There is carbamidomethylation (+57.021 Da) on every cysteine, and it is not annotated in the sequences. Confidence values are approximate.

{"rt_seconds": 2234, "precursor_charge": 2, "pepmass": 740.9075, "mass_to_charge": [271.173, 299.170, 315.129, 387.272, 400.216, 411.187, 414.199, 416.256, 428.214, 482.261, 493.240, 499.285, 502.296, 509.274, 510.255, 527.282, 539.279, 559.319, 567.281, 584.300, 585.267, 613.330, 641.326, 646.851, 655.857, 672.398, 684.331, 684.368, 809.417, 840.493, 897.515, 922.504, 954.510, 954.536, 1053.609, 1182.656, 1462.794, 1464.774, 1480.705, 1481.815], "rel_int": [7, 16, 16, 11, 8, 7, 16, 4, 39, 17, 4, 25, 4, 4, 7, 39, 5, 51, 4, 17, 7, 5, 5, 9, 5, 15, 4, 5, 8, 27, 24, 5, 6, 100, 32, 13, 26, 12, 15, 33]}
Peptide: LGQEVGGPAIGDLVR (near certain)
Precursor error: -2.8 ppm; Explained intensity: 80%; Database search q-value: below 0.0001; From protein: Multimodular transpeptidase-transglycosylase PbpC (pbpC, A0A0H3CES2); Location: 500-514; Protein's organism: Caulobacter vibrioides; Order not fixed by the main ion series: P8-A9, L13-R15
Marked peaks: 387.272 y3+, 502.296 y4+, 559.319 y5+, 672.398 y6+, 840.493 y8+, 897.515 y9+, 954.536 y10+, 1053.609 y11+, 1182.656 y12+, 655.857 y13++, 684.368 y14++, 299.170 b3+, 428.214 b4+, 527.282 b5+, 584.300 b6+, 641.326 b7+, 809.417 b9+, 922.504 b10+, 646.851 y13-H2O++, 411.187 b4-NH3+, 509.274 b5-H2O+, 510.255 b5-NH3+, 567.281 b6-NH3+, 271.173 a3+, 400.216 a4+, 499.285 a5+, 613.330 a7+, 315.129 internal-GQE, 414.199 internal-GQEV

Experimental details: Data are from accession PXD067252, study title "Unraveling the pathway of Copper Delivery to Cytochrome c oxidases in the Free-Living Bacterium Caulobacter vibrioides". Species of origin: Caulobacter vibrioides NA1000. Sample conditions: strain: NA1000; material: whole cells. Protease: trypsin. MS instrument: timsTOF Pro.